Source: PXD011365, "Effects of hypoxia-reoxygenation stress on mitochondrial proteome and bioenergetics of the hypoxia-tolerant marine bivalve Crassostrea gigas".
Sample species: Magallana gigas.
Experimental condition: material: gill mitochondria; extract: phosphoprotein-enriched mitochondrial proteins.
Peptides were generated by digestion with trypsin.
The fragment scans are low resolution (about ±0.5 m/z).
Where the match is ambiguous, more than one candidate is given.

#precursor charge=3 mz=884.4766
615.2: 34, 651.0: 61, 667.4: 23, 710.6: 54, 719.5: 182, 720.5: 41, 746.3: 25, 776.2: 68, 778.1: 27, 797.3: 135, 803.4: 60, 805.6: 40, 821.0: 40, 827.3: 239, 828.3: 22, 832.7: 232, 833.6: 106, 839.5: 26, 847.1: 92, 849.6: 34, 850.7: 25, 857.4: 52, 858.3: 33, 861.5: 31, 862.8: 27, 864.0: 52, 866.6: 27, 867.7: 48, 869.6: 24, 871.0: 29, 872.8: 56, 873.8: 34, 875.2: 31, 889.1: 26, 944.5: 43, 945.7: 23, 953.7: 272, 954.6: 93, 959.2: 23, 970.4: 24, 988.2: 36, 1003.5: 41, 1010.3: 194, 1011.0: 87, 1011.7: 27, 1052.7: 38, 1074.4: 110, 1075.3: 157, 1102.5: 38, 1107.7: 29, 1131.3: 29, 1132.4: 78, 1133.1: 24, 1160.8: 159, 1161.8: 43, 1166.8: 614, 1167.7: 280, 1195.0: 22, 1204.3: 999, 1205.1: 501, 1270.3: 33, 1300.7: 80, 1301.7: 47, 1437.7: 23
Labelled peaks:
ion	m/z
b6-H2O	615.2
y12(2+)	651.0
y13(2+)	719.5
b7	746.3
y14(2+)	776.2
y22-H2O(3+)	797.3
y7	805.6
y15(2+)	832.7
y23(3+)	847.1
b8-H2O	857.4
b8-H2O isotope	858.3
b8	875.2
y16(2+)	889.1
y17(2+)	953.7
b9-H2O	970.4
y18(2+)	1010.3
y10 or y19(2+)	1074.4
y21(2+)	1160.8
y22(2+)	1204.3
y12	1300.7
y12 isotope	1301.7
y13	1437.7
Sequence: LMSGDELEILIHPEGVLPVMAFLK - 99%
Modifications: none
Calculated mass: 2650.4114 Da
Precursor error: -1.3 ppm
Intensity explained: 47%
Measured neutral mass: 2650.408 Da
Residues the ladder does not order: G4-E6, P13-L17, P18-K24